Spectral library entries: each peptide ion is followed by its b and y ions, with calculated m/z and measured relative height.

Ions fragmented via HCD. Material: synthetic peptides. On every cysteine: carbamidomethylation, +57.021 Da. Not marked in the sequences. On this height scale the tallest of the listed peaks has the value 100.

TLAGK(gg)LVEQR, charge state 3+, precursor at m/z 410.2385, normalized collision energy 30
644.373 [100.0] = y5
531.289 [88.0] = y4
432.220 [70.0] = y3
303.178 [40.0] = y2
215.139 [36.0] = b2
443.759 [19.0] = y6(2+)
175.119 [15.0] = y1
507.788 [10.0] = y8(2+)
472.270 [8.0] = y7(2+)
943.532 [4.0] = y7
564.330 [3.0] = y9(2+)
886.510 [3.0] = y6
585.336 [2.0] = b5

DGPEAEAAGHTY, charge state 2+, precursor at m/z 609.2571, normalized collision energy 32
819.363 [100.0] = y8
523.233 [83.0] = y10(2+)
748.326 [73.0] = y7
619.283 [71.0] = y6
420.188 [47.0] = y3
548.246 [47.0] = y5
270.108 [42.0] = b3
477.209 [41.0] = y4
948.406 [31.0] = y9
399.151 [30.0] = b4
283.129 [26.0] = y2
470.188 [22.0] = b5
182.081 [21.0] = y1
599.231 [9.0] = b6
173.056 [7.0] = b2
1045.458 [5.0] = y10
670.268 [3.0] = b7
468.196 [2.0] = b10(2+)
551.744 [2.0] = y11(2+)
741.305 [2.0] = b8

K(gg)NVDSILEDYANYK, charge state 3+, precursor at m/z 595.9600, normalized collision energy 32
658.315 [100.0] = b5
771.400 [89.0] = b6
902.389 [87.0] = y7
773.346 [81.0] = y6
495.256 [36.0] = y4
1015.473 [34.0] = y8
424.219 [27.0] = y3
310.176 [17.0] = y2
147.113 [13.0] = y1
571.283 [11.0] = b4
508.240 [9.0] = y8(2+)
357.188 [6.0] = b2
456.257 [4.0] = b3
329.663 [3.0] = y5(2+)

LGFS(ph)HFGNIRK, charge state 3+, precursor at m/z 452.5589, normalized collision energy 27
621.793 [100.0] = y10(2+)
436.248 [25.0] = y7(2+)
587.362 [25.0] = y5
171.113 [18.0] = b2
734.431 [16.0] = y6
367.719 [10.0] = y6(2+)
147.113 [8.0] = y1
519.748 [5.0] = y8(2+)
593.282 [5.0] = y9(2+)
530.341 [4.0] = y4
871.490 [4.0] = y7
303.214 [3.0] = y2
416.298 [3.0] = y3
294.185 [2.0] = y5(2+)

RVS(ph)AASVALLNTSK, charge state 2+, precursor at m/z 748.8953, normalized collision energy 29
935.471 [100.0] = b9
234.145 [95.0] = y2
449.235 [92.0] = y4
1048.555 [84.0] = b10
335.193 [80.0] = y3
822.387 [76.0] = b8
562.320 [74.0] = y5
147.113 [58.0] = y1
1074.615 [54.0] = y11
746.441 [50.0] = y7
468.239 [44.0] = b9(2+)
256.177 [40.0] = b2
932.541 [39.0] = y9
1162.598 [36.0] = b11
524.781 [34.0] = b10(2+)
632.326 [34.0] = b12(2+)
565.249 [32.0] = b5
1003.578 [29.0] = y10
411.697 [24.0] = b8(2+)
675.404 [23.0] = y6
423.175 [21.0] = b3
1241.614 [19.0] = y12
845.509 [18.0] = y8

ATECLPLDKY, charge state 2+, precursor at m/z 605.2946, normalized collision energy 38
635.340 [100.0] = y5
310.176 [35.0] = y2
425.203 [34.0] = y3
173.092 [25.0] = b2
748.424 [15.0] = y6
538.287 [10.0] = y4
908.455 [10.0] = y7
182.081 [9.0] = y1
462.165 [6.0] = b4
302.135 [5.0] = b3
318.174 [5.0] = y5(2+)
1037.497 [5.0] = y8
1138.545 [1.0] = y9

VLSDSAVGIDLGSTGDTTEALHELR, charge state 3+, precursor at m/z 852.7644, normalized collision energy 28
942.969 [100.0] = y18(2+)
213.160 [73.5] = b2
554.305 [63.2] = y4
857.916 [54.4] = y16(2+)
1241.612 [52.9] = y11
1486.713 [52.9] = y14
1487.722 [51.5] = b16
992.503 [48.5] = y19(2+)
573.288 [45.6] = b6
743.860 [44.1] = y14(2+)
1172.567 [42.7] = y23(2+)
800.402 [38.2] = y15(2+)
738.426 [35.3] = y6
1069.564 [35.3] = y9
417.246 [33.8] = y3
1342.660 [30.9] = y12
288.203 [29.4] = y2
968.516 [29.4] = y8
175.119 [27.9] = y1
667.389 [26.5] = y5
1070.573 [25.0] = b11
1429.692 [22.1] = y13
867.468 [20.6] = y7
1071.537 [19.1] = y21(2+)
715.350 [17.7] = y13(2+)
671.833 [16.2] = y12(2+)
1028.021 [16.2] = y20(2+)
1184.591 [16.2] = y10
300.192 [14.7] = b3
415.219 [14.7] = b4
1599.797 [14.7] = y15
621.310 [13.2] = y11(2+)
914.458 [13.2] = y17(2+)
1714.824 [11.8] = y16
502.251 [4.4] = b5
1884.930 [4.4] = y18

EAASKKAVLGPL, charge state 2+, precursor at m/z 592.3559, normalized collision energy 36
229.155 [100.0] = y2
286.176 [39.0] = y3
955.557 [22.0] = b10
785.452 [20.0] = b8
898.536 [20.0] = b9
272.124 [16.0] = b3
686.383 [14.0] = b7
201.087 [13.0] = b2
912.588 [12.0] = y9
615.346 [10.0] = b6
359.156 [7.0] = b4
527.835 [7.0] = y11(2+)
399.260 [6.0] = y4
492.316 [6.0] = y10(2+)
825.556 [6.0] = y8
498.329 [5.0] = y5
569.366 [5.0] = y6
526.809 [4.0] = b11(2+)
697.461 [4.0] = y7

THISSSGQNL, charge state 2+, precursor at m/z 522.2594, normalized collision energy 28
798.374 [100.0] = b8
246.145 [55.0] = y2
912.417 [40.0] = b9
239.114 [34.0] = b2
613.294 [34.0] = b6
352.198 [31.0] = b3
670.315 [31.0] = b7
132.102 [25.0] = y1
456.712 [19.0] = b9(2+)
399.691 [16.0] = b8(2+)
439.230 [16.0] = b4
526.262 [13.0] = b5
335.661 [5.0] = b7(2+)